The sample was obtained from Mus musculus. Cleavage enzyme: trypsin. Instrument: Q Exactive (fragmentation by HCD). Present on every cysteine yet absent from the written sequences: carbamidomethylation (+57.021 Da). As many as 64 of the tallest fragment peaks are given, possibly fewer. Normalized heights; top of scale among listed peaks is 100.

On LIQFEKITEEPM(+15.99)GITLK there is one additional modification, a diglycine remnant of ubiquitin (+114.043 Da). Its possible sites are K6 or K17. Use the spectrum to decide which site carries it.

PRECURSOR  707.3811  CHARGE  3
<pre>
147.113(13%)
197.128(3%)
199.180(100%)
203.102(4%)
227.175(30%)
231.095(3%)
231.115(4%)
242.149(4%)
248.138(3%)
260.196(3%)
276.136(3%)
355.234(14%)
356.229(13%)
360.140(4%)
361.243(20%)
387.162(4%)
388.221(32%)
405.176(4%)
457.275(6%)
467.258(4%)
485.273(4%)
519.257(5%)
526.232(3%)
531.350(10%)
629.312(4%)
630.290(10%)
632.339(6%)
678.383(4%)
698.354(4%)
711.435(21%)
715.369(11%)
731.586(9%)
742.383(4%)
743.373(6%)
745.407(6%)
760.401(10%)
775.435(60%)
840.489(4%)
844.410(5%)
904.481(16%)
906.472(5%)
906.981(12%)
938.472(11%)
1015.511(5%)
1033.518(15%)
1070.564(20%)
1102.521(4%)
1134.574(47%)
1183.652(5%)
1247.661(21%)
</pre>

The site is K6: LIQFEK(+114.04)ITEEPM(+15.99)GITLK. Checked against y7^2 at 388.221, y7 at 775.435 and y10 at 1134.574: K6 fits, no fit for K17.

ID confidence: 0.99
Peaks accounted for:
y1 147.11
a2 199.18
int TE-28 203.10
b2 227.18
int TE 231.10
int IQ 242.15
int QF-28 248.14
y2 260.20
int QF 276.14
b3 355.23
int K(+114.04)I 356.23
int TEE 360.14
y3 361.24
y7^2 388.22
int QFE 405.18
int K(+114.04)IT 457.28
b4-17 485.27
int FEK(+114.04) 519.26
y5 531.35
int FEK(+114.04)I 632.34
y6 678.38
y7-64 711.44
y12^2 745.41
y7 775.44
y8 904.48
y15-18^2 938.47
y9-18 1015.51
y9 1033.52
y10-64 1070.56
y10 1134.57
y11-64 1183.65
y11 1247.66